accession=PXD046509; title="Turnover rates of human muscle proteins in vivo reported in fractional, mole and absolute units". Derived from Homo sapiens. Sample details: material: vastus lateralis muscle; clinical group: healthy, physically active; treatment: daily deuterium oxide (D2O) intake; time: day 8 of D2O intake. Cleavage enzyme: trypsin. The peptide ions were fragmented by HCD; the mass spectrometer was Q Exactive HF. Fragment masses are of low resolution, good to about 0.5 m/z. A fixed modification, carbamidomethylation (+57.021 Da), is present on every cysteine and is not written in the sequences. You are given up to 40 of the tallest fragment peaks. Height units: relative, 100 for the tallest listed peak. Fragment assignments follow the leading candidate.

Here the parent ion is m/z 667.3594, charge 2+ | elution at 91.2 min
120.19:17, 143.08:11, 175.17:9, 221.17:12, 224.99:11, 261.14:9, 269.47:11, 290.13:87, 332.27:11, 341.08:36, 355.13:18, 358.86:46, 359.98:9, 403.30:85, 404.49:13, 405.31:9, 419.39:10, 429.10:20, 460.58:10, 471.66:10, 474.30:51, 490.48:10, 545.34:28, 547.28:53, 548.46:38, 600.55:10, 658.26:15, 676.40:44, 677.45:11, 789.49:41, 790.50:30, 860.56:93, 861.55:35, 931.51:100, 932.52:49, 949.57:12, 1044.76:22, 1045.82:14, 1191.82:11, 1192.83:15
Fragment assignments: {"Imm-F": 120.19, "b1": 143.08, "y1": 175.17, "y2": 290.13, "y3 or b3": 403.30, "b4": 474.30, "y4": 490.48, "b5": 545.34, "y5": 547.28, "y6": 676.40, "y6 iso1": 677.45, "y7": 789.49, "y8": 860.56, "y8 iso1": 861.55, "y9": 931.51, "y9 iso1": 932.52, "y10 or b10": 1044.76, "y11": 1191.82}
Candidate: [Carbamyl]-VFLAALEGSLDR (high)
Modified residues: carbamylation on the N-terminus; Molecular formula: C59H96N16O19; Theoretical neutral mass: 1332.7038 Da; Intensity explained: 67%; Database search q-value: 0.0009; Protein: Tripartite motif-containing protein 72 (TRIM72, Q6ZMU5); Organism: Homo sapiens; Observed mass: 1332.704 Da; Residues whose order the peaks leave open: F2-L3, S9-L10